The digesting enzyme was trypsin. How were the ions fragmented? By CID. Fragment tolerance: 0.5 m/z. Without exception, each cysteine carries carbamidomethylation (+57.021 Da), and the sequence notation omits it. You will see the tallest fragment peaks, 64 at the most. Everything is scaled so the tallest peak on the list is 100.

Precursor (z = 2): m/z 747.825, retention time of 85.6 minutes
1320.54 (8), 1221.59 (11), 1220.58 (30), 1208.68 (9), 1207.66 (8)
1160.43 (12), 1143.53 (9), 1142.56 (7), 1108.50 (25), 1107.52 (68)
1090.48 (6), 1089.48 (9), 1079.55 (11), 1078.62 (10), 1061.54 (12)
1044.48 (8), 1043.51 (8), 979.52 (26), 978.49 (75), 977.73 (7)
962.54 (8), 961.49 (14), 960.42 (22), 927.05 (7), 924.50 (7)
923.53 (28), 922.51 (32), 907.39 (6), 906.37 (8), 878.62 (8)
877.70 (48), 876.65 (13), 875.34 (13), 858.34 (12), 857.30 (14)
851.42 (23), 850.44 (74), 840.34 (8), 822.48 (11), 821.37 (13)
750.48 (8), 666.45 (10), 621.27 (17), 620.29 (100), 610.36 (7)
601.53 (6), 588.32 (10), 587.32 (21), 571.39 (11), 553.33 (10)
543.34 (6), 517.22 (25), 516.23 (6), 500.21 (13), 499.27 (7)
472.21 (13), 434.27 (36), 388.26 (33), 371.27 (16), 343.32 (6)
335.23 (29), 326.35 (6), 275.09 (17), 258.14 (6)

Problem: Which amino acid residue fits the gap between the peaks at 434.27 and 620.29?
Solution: The match is tryptophan (W): gap 186.02, residue mass 186.08.

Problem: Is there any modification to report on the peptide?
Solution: No reportable modification.

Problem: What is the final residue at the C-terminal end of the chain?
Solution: It is arginine (R).

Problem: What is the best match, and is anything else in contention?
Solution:
#1 CNLEQTEWVCR (very strong, 99%)

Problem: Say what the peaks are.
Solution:
b2-NH3 258.14
b2 275.09
y2 335.23
b3-NH3 371.27
b3 388.26
y3 434.27
b4-H2O 499.27
b4-NH3 500.21
b4 517.22
y4 620.29
y4 M+1 621.27
y6 850.44
y6 M+1 851.42
b7-H2O 857.30
b7 875.34
y7-H2O 960.42
y7 978.49
y7 M+1 979.52
b8-H2O 1043.51
b8 1061.54
y8-H2O 1089.48
y8 1107.52
y8 M+1 1108.50
b9-H2O 1142.56
b9-NH3 1143.53
b9 1160.43
y9 1220.58
y9 M+1 1221.59
b10 1320.54

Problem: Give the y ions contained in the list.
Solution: y2, y3, y4, y6, y7, y8 and y9.

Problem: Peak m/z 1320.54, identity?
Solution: The signal at m/z 1320.54 corresponds to b10, namely the first 10 residues (CNLEQTEWVC), charge 1+.